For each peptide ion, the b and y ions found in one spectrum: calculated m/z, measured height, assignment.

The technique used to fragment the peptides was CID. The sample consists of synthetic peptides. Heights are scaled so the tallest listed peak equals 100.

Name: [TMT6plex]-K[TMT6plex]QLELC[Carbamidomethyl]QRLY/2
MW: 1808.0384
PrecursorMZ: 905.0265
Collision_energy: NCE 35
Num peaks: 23
426.723 1 y6 2+
451.266 4 y3
491.245 2 y7 2+
535.852 6 b5 2+
547.787 1 y8 2+
579.325 7 y4
587.428 23 b1
611.816 2 y9 2+
615.868 12 b6 2+
679.897 20 b7 2+
715.487 27 b2
739.356 14 y5
757.948 87 b8 2+
814.490 100 b9 2+
828.571 26 b3
852.440 50 y6
957.613 46 b4
981.482 11 y7
1070.697 17 b5
1094.566 15 y8
1222.625 16 y9
1230.728 7 b6
1358.787 7 b7

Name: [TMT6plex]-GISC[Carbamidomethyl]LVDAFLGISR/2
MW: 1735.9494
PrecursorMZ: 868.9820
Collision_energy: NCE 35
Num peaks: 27
262.151 1 y2
287.192 8 b1
400.276 11 b2
432.257 5 y4
439.740 3 y8 2+
487.308 5 b3
489.274 4 y9 2+
545.341 7 y5
647.338 14 b4
669.348 2 y12 2+
692.409 6 y6
760.422 18 b5
763.446 100 y7
859.491 66 b6
878.473 14 y8
974.518 83 b7
977.541 12 y9
1045.555 19 b8
1090.625 8 y10
1192.623 10 b9
1250.656 7 y11
1305.707 10 b10
1337.688 24 y12
1362.729 9 b11
1450.772 2 y13
1475.813 4 b12
1562.845 4 b13

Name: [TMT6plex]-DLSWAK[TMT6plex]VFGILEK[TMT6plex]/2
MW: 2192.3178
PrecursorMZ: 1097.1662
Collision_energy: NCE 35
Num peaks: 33
345.197 6 b1
376.276 18 y1
458.281 5 b2
505.318 10 y2
517.826 1 y7 2+
545.313 7 b3
580.347 3 b6 2+
618.402 19 y3
629.882 3 b7 2+
696.455 6 y8 2+
703.416 8 b8 2+
731.486 23 y4
731.974 10 y9 2+
788.508 30 y5
802.430 10 b5
825.013 12 y10 2+
845.011 6 b11 2+
868.529 12 y11 2+
909.532 9 b12 2+
925.071 100 y12 2+
935.576 34 y6
1034.645 26 y7
1159.688 25 b6
1258.756 23 b7
1391.903 11 y8
1405.824 16 b8
1462.940 19 y9
1575.930 13 b10
1649.019 5 y10
1689.014 8 b11
1736.051 4 y11
1818.057 13 b12
1849.135 4 y12

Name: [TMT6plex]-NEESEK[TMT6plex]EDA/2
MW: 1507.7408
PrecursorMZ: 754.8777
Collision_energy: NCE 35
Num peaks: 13
344.213 3 b1
473.256 5 b2
588.319 7 b6 2+
602.298 7 b3
652.840 13 b7 2+
689.330 2 b4
691.382 6 y4
710.354 100 b8 2+
818.373 7 b5
820.425 1 y5
907.457 7 y6
1036.500 6 y7
1165.542 2 y8